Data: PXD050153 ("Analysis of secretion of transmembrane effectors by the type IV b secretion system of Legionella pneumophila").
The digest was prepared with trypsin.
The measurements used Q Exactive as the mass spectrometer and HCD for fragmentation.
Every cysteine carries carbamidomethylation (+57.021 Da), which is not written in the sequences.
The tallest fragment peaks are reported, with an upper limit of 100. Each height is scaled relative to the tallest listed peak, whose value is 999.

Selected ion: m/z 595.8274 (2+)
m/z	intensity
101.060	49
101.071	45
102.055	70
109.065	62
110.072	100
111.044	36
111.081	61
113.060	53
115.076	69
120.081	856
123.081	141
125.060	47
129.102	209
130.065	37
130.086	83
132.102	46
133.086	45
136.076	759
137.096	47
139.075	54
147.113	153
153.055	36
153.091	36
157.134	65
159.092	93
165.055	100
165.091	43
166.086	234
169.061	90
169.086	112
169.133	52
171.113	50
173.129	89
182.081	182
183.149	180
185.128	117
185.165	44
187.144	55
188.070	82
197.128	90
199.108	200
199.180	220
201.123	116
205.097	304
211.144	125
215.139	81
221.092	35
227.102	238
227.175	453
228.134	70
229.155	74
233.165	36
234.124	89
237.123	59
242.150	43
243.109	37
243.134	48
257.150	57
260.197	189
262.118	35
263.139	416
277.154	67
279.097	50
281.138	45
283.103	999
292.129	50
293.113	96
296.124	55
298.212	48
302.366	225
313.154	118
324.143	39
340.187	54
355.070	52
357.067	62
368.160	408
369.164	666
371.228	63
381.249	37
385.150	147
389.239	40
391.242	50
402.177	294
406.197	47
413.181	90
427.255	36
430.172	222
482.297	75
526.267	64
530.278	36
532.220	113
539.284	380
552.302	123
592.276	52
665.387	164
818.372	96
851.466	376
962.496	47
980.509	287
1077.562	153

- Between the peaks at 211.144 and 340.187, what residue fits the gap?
  The separation is 129.043, consistent with glutamate (E) at residue mass 129.043.

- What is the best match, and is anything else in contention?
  {"LPEWLYEIK": 0.99}

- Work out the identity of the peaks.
  y1 = 147.113, y2 = 260.197, y3 = 389.239, y4 = 552.302, y5 = 665.387, y6 = 851.466, y7 = 980.509, y8 = 1077.562, y8(2+) = 539.284, b2 = 211.144, b3 = 340.187, b4 = 526.267, y1-H2O = 129.102, y1-NH3 = 130.086, y3-H2O = 371.228, y7-H2O = 962.496, y8-H2O(2+) = 530.278, a2 = 183.149, internal-LYE = 406.197, internal-PEW = 413.181, internal-EWLY = 592.276, internal-PEWLYE = 818.372, imm E = 102.055, imm Y = 136.076, imm W = 159.092

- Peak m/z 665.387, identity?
  The identity of the m/z 665.387 peak is y5: the last 5 residues (LYEIK), charge 1+.

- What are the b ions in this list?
  b2, b3 and b4.